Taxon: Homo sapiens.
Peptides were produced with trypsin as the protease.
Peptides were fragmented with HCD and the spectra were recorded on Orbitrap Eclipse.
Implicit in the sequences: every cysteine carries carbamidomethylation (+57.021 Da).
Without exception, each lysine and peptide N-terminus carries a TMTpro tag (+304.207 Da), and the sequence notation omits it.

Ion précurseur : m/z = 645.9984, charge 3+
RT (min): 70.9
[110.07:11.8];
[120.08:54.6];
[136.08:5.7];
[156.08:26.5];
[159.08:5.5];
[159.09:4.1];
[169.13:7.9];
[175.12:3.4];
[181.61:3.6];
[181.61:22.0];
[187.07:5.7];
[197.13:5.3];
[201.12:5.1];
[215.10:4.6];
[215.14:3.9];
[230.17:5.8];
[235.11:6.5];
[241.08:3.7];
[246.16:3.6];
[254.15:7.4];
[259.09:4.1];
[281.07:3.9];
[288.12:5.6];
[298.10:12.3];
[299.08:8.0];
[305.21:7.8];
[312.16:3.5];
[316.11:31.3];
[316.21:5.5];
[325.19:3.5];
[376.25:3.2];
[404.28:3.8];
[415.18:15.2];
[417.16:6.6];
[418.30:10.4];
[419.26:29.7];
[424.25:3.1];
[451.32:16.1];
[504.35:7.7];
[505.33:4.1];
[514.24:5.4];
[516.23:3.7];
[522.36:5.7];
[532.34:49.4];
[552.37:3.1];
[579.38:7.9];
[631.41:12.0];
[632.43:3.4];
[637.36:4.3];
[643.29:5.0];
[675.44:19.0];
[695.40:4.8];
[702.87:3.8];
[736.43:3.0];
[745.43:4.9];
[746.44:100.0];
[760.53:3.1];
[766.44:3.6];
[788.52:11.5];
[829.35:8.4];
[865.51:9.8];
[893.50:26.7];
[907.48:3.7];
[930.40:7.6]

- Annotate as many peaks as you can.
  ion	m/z
y1	156.08
y2	316.11
y3	415.18
y4	514.24
y5	643.29
y7	829.35
y8	930.40
b1	419.26
b2	532.34
b3	631.41
b4	746.44
b5	893.50
y2-H2O	298.10
a2	504.35
a5	865.51
internal TG	159.08
internal GE	187.07
internal LT-H2O	197.13
internal VD	215.10
internal LT	215.14
internal EE-H2O	241.08
internal EE	259.09
internal TGE	288.12
internal TGEE	417.16
Imm-H	110.07
Imm-F	120.08
whole tag	305.21

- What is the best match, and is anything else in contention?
  #1 NLVDFLTGEEVVCH - 0.99